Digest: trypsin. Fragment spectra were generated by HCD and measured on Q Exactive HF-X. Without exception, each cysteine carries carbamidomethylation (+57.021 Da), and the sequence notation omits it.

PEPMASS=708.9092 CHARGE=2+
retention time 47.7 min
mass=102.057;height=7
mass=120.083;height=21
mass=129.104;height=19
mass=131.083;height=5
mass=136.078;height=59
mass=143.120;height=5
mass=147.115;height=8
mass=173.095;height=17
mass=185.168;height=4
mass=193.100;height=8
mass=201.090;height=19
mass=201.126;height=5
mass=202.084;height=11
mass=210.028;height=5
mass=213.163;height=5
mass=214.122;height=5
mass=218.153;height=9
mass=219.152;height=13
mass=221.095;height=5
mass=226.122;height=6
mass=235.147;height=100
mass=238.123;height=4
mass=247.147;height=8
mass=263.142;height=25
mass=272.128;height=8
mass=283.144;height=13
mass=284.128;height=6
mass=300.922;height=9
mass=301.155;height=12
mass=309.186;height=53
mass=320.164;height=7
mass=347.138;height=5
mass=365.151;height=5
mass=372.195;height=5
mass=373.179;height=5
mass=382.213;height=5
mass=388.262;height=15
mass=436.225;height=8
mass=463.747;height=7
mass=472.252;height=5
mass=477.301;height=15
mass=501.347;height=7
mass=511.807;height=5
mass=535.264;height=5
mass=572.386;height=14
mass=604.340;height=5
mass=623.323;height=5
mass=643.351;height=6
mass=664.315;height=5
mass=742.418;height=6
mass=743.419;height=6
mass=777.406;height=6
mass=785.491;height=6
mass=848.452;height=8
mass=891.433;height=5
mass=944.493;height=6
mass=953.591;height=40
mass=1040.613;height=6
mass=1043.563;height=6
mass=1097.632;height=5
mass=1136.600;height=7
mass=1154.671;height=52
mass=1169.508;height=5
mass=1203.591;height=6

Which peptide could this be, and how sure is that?
YVGGSPANVAIGLAK
How sure: confident, 99%

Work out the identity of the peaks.
- y1, 147.115
- y2, 218.153
- y4, 388.262
- y5, 501.347
- y6, 572.386
- y8, 785.491
- y10, 953.591
- y10++, 477.301
- y11, 1040.613
- y12, 1097.632
- y13, 1154.671
- b2, 263.142
- b3, 320.164
- y1-H2O, 129.104
- y2-NH3, 201.126
- y11-H2O++, 511.807
- a2, 235.147
- GGS internal, 202.084
- NV internal, 214.122
- PAN internal, 283.144
- VGGS internal, 301.155
- PANV internal, 382.213
- immonium Y, 136.078

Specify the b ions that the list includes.
b2 and b3.

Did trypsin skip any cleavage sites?
There are none.